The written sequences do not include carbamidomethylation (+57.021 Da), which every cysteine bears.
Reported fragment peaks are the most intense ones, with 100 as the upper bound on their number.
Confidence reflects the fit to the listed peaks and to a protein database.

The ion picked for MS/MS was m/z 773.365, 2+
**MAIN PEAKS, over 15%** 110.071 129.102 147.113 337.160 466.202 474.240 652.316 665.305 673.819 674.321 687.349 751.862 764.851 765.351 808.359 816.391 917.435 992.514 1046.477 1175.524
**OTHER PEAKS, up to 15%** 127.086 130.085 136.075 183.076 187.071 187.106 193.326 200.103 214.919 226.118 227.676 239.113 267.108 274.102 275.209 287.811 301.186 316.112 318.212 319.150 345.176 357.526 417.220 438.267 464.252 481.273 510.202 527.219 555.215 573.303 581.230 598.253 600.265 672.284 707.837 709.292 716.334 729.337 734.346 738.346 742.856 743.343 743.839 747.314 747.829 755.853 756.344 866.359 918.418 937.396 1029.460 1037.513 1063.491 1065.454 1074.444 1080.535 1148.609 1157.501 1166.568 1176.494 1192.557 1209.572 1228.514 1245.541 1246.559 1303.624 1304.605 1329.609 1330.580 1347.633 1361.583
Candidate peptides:
1) AQHEDQVEQYK[+43.0058]K (confidence 0.90)
PTMs: carbamylation on K11 | Elemental formula: C65H100N20O24 | Share of listed intensity explained: 43% | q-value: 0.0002 | Stretches of unproven order: A1-Q2
Interpreted peaks: H immonium = 110.071, y1-H2O = 129.102, y1-NH3 = 130.085, Y immonium = 136.075, y1 = 147.113, b2-NH3 = 183.076, b2 = 200.103, y2-NH3 = 301.186, y2 = 318.212, b3-H2O = 319.150, b3 = 337.160, y3-NH3 = 464.252, b4 = 466.202, y3 = 481.273, b5 = 581.230, y10-NH3++ = 665.305, y10++ = 673.819, y10++ M+1 = 674.321, b6 = 709.292, y11-NH3++ = 729.337, p-NH3++ = 764.851, p-NH3++ M+1 = 765.351, b7 = 808.359, b8 = 937.396, y8-NH3 = 1063.491, b9 = 1065.454, y8 = 1080.535, y9-NH3 = 1192.557, y9 = 1209.572, b10 = 1228.514, y10-NH3 = 1329.609

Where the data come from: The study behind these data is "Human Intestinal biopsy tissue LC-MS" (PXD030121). The sample was taken from Homo sapiens. Digestion: trypsin. Note that the data were acquired on Orbitrap Exploris 480 with HCD fragmentation.